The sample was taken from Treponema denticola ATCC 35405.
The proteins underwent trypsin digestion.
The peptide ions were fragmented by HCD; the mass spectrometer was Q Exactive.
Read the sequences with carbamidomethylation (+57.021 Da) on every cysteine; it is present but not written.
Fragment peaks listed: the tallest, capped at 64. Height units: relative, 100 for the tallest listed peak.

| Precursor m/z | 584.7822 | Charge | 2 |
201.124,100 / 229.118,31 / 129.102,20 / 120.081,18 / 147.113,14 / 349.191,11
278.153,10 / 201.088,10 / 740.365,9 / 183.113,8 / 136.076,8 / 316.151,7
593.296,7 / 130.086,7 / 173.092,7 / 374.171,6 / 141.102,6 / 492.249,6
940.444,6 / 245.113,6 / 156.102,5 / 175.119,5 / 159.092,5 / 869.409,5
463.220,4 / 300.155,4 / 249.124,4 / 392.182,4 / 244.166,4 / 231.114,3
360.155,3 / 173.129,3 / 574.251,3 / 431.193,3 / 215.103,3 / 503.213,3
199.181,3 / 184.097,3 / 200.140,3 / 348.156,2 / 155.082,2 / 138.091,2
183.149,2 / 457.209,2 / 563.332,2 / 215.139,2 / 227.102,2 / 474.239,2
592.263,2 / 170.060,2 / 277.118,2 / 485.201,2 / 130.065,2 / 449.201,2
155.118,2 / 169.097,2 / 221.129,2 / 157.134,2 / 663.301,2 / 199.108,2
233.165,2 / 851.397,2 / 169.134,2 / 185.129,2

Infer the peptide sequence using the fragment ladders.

The uncharged mass of the precursor at m/z 584.7822 (2+) is 1167.550 Da.

For the y series, read from the C-terminus and start from water plus a proton (19.018):
y1 147.113: +128.095 = K
y2 278.153: +131.040 = M
y3 349.191: +71.038 = A
y4 492.249: +143.058 = E(+14.02)
y5 593.296: +101.047 = T
y6 740.365: +147.069 = F
y7 869.409: +129.044 = E
y8 940.444: +71.035 = A
From the last y ion to the intact peptide (MH+): 228.11 = a gap that fits D + L/I, or E + V, or M + P (order open)

We read the b series from the N-terminus, starting from a proton (1.007):
b2 229.118: +228.111 = a gap that fits D + L/I, or E + V, or M + P (order open)
b3 300.155: +71.037 = A

Combined: (228.111 Da)AEFTE(me)AMK. These steps give only the mass of each gap.

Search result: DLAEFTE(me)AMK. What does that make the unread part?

DL weighs 228.111, for the gap of 228.111.
Whole peptide: calculated 1167.548 Da, measured 1167.550.

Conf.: 90%
Peak labels: 120.081: immonium F | 129.102: y1-H2O | 130.086: y1-NH3 | 147.113: y1 | 157.134: int(LA-CO) | 173.092: int(AE-CO) | 185.129: int(LA) | 201.088: int(AE) | 201.124: a2 | 215.103: int(E(me)A) | 221.129: int(FT-CO) | 227.102: int(TE(me)-H2O) | 229.118: b2 | 231.114: int(FT-H2O) | 245.113: int(TE(me)) | 249.124: int(FT) | 277.118: int(EF) | 278.153: y2 | 300.155: b3 | 316.151: int(TE(me)A) | 348.156: int(AEF) | 349.191: y3 | 374.171: int(FTE(me)-H2O) | 392.182: int(FTE(me)) | 449.201: int(AEFT) | 463.220: int(FTE(me)A) | 474.239: y4-H2O | 492.249: y4 | 593.296: y5 | 740.365: y6 | 851.397: y7-H2O | 869.409: y7 | 940.444: y8